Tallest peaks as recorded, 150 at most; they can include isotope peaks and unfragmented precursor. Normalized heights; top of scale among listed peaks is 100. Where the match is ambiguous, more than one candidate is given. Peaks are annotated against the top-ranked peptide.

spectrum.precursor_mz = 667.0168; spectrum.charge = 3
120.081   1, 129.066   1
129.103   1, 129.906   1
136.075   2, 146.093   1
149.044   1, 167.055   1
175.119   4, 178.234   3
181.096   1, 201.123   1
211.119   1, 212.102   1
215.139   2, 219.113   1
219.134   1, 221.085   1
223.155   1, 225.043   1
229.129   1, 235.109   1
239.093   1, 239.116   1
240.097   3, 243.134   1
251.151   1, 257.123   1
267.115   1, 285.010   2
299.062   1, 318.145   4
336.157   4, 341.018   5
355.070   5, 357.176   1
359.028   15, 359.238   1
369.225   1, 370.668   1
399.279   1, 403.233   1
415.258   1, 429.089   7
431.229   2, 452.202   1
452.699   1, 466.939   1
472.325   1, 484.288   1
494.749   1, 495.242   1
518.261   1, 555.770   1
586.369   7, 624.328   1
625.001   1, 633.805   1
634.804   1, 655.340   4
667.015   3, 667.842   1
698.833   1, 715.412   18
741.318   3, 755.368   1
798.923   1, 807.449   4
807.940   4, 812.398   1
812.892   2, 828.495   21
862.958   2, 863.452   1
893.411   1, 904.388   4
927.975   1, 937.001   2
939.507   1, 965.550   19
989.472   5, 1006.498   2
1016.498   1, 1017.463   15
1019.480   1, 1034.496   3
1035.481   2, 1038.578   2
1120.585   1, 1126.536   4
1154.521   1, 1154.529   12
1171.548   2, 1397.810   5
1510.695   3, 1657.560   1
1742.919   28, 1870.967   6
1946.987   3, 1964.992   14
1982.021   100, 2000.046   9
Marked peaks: 175.119 is y1 +R; 359.238 is y3 +LA; 472.325 is y4 +L; 586.369 is y5 +N; 715.412 is y6 +E; 828.495 is y7 +L; 965.550 is y8 +H; 1397.810 is y11 +RYI; 807.449 is y13^2 +TD; 1742.919 is y14 +E; 1870.967 is y15 +Q; 624.328 is y15^3; 257.123 is b2 +QQ; 1034.496 is b8; 1171.548 is b9 +H; 798.923 is y13-17^2; 862.958 is y14-18^2; 239.116 is b2-18; 240.097 is b2-17; 741.318 is b6-17; 370.668 is b6-18^2; 904.388 is b7-17; 452.202 is b7-18^2; 452.699 is b7-17^2; 1016.498 is b8-18; 1017.463 is b8-17; 1154.521 is b9-17; 633.805 is b10-18^2; 698.833 is b11-17^2; 1510.695 is b12-17; 755.368 is b12-18^2; 812.398 is b13-17^2; 229.129 is a2; 1006.498 is a8; 667.015 is prec^3; 215.139 is internal-LE-28; 223.155 is internal-IH-28; 243.134 is internal-LE; 251.151 is internal-IH; 357.176 is internal-LEN; 136.075 is imm. Y; 863.452 is y14-18^2+i
Best candidate: QQETDRYIHLENLLAR (0.99)
Molecular formula: C86H139N27O28 | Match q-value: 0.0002 | Precursor neutral mass: 1998.029 Da | Stretches of unproven order: T4-D5, R6-I8, L14-A15

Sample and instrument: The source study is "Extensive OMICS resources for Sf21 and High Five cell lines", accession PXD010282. The study's record names Spodoptera frugiperda and Trichoplusia ni. The sample: strain: High Five; material: cells; extract: tryptic peptides, high pH reversed-phase prefractionated; method: MaxQuant Andromeda peak list, HCD FTMS. The proteins underwent trypsin digestion. Fragment peaks have been charge-reduced to 1+ wherever their charge could be determined.